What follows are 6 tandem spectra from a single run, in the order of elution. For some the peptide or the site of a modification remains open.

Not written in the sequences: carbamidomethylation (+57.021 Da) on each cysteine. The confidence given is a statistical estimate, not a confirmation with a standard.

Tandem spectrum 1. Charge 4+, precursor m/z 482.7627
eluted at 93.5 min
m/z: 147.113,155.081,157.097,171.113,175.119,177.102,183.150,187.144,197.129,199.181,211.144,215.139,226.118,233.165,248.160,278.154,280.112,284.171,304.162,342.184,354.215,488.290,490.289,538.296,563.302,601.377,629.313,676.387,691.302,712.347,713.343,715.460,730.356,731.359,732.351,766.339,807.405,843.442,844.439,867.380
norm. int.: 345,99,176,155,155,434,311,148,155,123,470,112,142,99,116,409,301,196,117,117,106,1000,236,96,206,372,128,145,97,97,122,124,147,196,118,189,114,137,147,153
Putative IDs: {"KNGGLGHM[Oxidation]NITLLSDLTK": "90%"}
Fragment assignments:
147.113 → y_1
226.118 → b_2-NH3
248.160 → y_2
563.302 → y_5
676.387 → y_6
843.442 → y_16++

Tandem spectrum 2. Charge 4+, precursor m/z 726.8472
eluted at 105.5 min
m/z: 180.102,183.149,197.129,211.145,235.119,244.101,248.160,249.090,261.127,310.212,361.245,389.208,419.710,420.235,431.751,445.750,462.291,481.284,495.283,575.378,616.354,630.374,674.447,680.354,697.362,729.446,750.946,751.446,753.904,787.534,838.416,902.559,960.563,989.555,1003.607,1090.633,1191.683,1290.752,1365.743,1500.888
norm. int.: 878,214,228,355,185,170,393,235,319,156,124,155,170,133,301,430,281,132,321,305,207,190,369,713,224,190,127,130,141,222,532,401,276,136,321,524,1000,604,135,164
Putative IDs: {"M[Oxidation]TEEQTLVM[Oxidation]YSGHPLGLFPSSSHAPR": "60%", "anything else": "40%"}
Fragment assignments:
249.090 → b_2
419.710 → y_8++
838.416 → y_8
1365.743 → y_13

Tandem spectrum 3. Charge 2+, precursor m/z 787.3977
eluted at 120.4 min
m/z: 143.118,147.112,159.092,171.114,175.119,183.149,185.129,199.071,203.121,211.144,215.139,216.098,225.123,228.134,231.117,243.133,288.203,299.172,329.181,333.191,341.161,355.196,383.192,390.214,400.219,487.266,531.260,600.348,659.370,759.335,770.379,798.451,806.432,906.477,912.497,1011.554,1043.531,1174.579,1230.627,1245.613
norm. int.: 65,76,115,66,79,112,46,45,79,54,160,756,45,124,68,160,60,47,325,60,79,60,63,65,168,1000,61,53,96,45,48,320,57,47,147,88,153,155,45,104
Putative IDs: {"TNLAMMNPTLPGWK": "99%"}
Fragment assignments:
147.112 → y_1
159.092 → imm W
183.149 → internal LP-CO
185.129 → internal LA
199.071 → b_2-NH3
211.144 → internal LP
215.139 → internal TL
216.098 → b_2
228.134 → internal NL
299.172 → internal NLA
329.181 → b_3
333.191 → y_2
341.161 → internal PGW
383.192 → b_4-NH3
390.214 → y_3
400.219 → b_4
487.266 → y_4
531.260 → b_5
600.348 → y_5
798.451 → y_7
912.497 → y_8
1043.531 → y_9
1174.579 → y_10
1245.613 → y_11

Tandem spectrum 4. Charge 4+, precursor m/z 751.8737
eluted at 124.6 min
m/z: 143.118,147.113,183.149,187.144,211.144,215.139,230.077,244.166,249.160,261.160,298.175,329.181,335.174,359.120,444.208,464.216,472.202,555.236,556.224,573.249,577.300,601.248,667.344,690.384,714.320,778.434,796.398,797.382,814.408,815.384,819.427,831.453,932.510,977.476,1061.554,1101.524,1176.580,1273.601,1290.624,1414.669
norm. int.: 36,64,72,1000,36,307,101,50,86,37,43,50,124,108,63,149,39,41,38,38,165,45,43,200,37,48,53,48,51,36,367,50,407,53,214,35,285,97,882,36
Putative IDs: {"SHVLETFYPISPTIDLQECHVYEVK": "60%", "anything else": "40%"}
Fragment assignments:
147.113 → y_1
667.344 → b_6
796.398 → b_7-H2O
814.408 → b_7
977.476 → b_8

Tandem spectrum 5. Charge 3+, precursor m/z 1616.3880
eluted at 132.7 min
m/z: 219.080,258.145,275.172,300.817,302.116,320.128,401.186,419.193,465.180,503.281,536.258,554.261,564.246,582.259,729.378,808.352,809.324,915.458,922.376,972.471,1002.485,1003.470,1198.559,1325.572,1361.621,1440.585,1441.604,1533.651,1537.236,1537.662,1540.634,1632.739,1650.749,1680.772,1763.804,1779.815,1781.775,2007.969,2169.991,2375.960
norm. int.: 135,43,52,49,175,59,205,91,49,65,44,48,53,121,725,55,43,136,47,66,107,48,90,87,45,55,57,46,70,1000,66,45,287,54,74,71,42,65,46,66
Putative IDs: {"M[Oxidation]ATVYPEPQNKEEFVSSQMYSTNYDQILPDCYSWPEEVQK": "90%"}
Fragment assignments:
219.080 → b_2
258.145 → y_2-NH3
275.172 → y_2
302.116 → b_3-H2O
320.128 → b_3
401.186 → b_4-H2O
419.193 → b_4
503.281 → y_4
554.261 → a_5
564.246 → b_5-H2O
582.259 → b_5
729.378 → y_6
808.352 → b_7
915.458 → y_7
1002.485 → y_8
1325.572 → y_10
1440.585 → y_11
1533.651 → b_26-H2O++
1537.662 → y_12
1632.739 → y_13-H2O
1650.749 → y_13
1680.772 → b_14
1763.804 → y_14
1779.815 → b_15
2169.991 → y_17

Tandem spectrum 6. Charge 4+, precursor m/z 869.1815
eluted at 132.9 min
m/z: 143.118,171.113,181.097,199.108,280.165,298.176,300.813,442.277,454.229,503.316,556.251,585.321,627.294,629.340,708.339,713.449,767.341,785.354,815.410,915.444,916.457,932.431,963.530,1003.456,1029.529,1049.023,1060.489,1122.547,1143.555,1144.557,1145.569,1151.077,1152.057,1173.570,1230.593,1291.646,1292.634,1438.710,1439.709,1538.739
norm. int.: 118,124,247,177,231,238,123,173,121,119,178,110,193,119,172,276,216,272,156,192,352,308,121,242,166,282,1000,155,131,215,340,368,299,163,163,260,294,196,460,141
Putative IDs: {"SSMHLASAFAGIGFGNAGVHLCHGMSYPISGLVK": "90%"}
Fragment assignments:
143.118 → internal GI-CO
171.113 → internal GI
280.165 → internal PIS-H2O
298.176 → internal PIS
503.316 → y_5
556.251 → b_5
627.294 → b_6
713.449 → y_7
767.341 → b_8-H2O
785.354 → b_8
932.431 → b_9
1003.456 → b_10
1049.023 → y_20++
1060.489 → b_11
1122.547 → y_21++
1145.569 → a_12
1151.077 → y_22++
1173.570 → b_12
1230.593 → b_13

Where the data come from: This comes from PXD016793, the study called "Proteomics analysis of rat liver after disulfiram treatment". Taxonomy: Rattus norvegicus. Recorded for this sample: strain: Sprague-Dawley; material: liver; treatment: disulfiram; dose: 100 mg/kg body weight; medium: standard diet; time: 12 weeks. Enzyme used for proteolysis: trypsin. For these measurements the instrument was Q Exactive and fragmentation was done by HCD.